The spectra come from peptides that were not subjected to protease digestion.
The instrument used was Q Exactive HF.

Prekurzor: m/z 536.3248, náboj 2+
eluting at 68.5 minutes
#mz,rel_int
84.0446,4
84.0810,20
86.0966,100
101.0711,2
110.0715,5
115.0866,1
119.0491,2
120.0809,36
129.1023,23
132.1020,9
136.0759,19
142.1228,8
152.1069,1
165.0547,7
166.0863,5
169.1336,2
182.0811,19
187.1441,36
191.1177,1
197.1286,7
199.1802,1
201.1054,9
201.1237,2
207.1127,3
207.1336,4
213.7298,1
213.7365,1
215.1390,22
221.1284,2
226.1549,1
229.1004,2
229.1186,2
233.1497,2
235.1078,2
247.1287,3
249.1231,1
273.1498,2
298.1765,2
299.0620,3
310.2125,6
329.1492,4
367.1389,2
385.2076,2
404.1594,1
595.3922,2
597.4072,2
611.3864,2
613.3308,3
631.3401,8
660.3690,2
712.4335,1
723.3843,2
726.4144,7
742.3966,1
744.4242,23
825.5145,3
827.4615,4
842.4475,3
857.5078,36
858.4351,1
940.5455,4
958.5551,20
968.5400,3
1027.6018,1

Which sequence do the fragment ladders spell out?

Precursor m/z = 536.3248, charge = 2+, neutral mass = 1070.635 Da.

y-ion ladder, read starting at the C-terminus, from H2O plus a proton (19.018):
y1 132.1020: +113.0842 = L/I
y2 247.1287: +115.0267 = D
y(n) 631.3401: +384.2114 = residues not identified by this step
y(n) 744.4242: +113.0841 = L/I
y(n) 857.5078: +113.0836 = L/I
y(n) 958.5551: +101.0473 = T
Whole peptide (MH+) minus the last y ion: 113.09 = L/I

b series | from N-terminus | start H+ (1.007):
b2 215.1390: +214.1317 = a gap consistent with L/I + T
b(n) 597.4072: +382.2682 = residues not identified by this step
b(n) 825.5145: +228.1073 = a gap consistent with D + L/I, or E + V, or M + P
b(n) 940.5455: +115.0310 = D
MH+ less water exceeds the last b ion by 113.09, corresponding to L/I

Given the precursor mass, the b ion at 597.4072 and the y ion at 631.3401 break bonds that are 156.10 apart: R

These singly charged ions give only part of the sequence: LTLLR(228.1073 Da)DL. L stands for leucine or isoleucine, which have the same mass.

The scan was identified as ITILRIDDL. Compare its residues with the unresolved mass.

228.1073 = ID (calculated 228.111)
Total: 1070.634 Da calculated, 1070.635 Da from the precursor.

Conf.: 98%
Fragment matches: 86.10 immonium L/I; 132.10 y1; 187.14 a2; 197.13 b2-H2O; 215.14 b2; 229.12 y2-H2O; 247.13 y2; 310.21 b3-H2O; 597.41 b5; 613.33 y5-H2O; 631.34 y5; 726.41 y6-H2O; 744.42 y6; 825.51 b7; 857.51 y7; 940.55 b8; 958.56 y8